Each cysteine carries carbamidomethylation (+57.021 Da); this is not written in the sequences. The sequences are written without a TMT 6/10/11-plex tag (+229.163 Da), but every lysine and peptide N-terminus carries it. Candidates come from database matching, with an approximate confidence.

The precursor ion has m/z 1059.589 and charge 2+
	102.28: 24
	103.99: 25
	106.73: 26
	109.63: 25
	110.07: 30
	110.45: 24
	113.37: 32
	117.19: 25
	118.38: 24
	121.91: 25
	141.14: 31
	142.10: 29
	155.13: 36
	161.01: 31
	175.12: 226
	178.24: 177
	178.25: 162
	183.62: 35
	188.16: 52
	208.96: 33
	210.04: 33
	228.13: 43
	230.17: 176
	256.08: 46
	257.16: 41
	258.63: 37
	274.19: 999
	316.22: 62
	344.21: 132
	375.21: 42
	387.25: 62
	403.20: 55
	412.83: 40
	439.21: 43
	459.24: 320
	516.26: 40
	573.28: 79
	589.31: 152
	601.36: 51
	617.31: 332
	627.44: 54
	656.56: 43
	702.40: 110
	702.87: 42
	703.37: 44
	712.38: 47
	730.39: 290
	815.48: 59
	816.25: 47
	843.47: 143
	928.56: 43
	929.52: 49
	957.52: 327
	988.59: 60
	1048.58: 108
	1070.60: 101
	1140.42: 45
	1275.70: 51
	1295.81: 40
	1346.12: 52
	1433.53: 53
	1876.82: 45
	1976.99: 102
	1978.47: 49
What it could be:
  NDGTILNLYNGLVLDVR, 99%
PTMs: only the fixed ones
Elemental formula: C91[13C]4H157N24[15N]O29
Calculated monoisotopic mass: 2117.1684 Da
Bonds covered: 11 of 16
Residues the ladder does not order: Y9-L12, V13-D15
Marked peaks: 175.12: y1, 228.13: internal LN, 230.17: tag ion, 257.16: y2-NH3, 274.19: y2, 316.22: a1, 344.21: b1, 459.24: b2, 516.26: b3, 589.31: a4, 601.36: y5, 617.31: b4, 702.40: a5, 712.38: b5-H2O, 730.39: b5, 815.48: a6, 843.47: b6, 929.52: a7, 957.52: b7, 1048.58: y9, 1070.60: b8, 1275.70: y11

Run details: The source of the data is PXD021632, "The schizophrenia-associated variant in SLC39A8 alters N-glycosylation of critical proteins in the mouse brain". Experimental condition: organism: Mus musculus; material: cerebral cortex; time: adult; extract: N-glycopeptides (HILIC and multi-lectin enrichment, PNGase F deglycosylated); fraction: 12. The protein sample was treated with trypsin for digestion. The measurements used Orbitrap Fusion Lumos as the mass spectrometer and HCD for fragmentation.